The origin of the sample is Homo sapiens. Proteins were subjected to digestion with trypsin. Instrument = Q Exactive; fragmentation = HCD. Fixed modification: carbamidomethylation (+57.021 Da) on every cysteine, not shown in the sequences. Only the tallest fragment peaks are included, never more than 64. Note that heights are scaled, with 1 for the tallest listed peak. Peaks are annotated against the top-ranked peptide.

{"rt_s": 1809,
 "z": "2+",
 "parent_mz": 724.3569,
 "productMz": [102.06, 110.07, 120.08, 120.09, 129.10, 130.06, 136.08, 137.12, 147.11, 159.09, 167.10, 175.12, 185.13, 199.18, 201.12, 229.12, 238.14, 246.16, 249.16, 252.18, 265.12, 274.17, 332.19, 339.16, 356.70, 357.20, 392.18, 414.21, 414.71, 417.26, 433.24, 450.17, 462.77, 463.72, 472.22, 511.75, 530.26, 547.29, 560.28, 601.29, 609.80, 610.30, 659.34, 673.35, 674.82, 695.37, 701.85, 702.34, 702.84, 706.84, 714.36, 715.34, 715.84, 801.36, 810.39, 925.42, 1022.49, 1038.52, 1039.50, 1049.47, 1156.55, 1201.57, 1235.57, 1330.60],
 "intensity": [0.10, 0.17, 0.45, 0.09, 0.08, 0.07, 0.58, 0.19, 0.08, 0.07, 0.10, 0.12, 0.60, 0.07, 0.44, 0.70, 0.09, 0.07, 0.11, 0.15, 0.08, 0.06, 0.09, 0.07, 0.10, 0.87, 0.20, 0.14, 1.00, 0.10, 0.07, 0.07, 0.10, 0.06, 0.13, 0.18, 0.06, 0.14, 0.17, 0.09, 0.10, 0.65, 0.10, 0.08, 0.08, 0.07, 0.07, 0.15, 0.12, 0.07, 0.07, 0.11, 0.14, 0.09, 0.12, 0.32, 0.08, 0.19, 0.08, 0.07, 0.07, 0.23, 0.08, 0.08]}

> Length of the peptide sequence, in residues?
11 amino acid residues.

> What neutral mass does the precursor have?
With 1.00728 as the proton mass, (m/z − 1.00728) × 2 = 1446.699 Da.

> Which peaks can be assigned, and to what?
185.13 y1 +R[Label:13C(6)15N(4)]; 332.19 y2 +F; 433.24 y3 +T; 547.29 y4 +N; 357.20 y5^2 +R[Label:13C(6)15N(4)]; 414.71 y6^2 +D; 472.22 y7^2 +D; 610.30 y9^2 +YL; 674.82 y10^2 +E; 229.12 b2 +VE; 392.18 b3 +Y; 530.26 y4-17; 1038.52 y8-18; 1039.50 y8-17; 1201.57 y9-18; 601.29 y9-18^2; 201.12 a2; 715.34 precursor-18^2; 715.84 precursor-17^2; 102.06 E immonium; 120.08 F immonium; 136.08 Y immonium

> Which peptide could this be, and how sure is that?
VEYLDDR[Label:13C(6)15N(4)]NTFR[Label:13C(6)15N(4)] (very high)

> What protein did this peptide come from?
Cellular tumor antigen p53 (TP53, P04637), residues 203 to 213.

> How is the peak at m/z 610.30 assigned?
The peak at m/z 610.30 is y9^2: the last 9 residues (YLDDRNTFR), charge 2+.

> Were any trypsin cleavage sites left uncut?
Missed cleavages: none.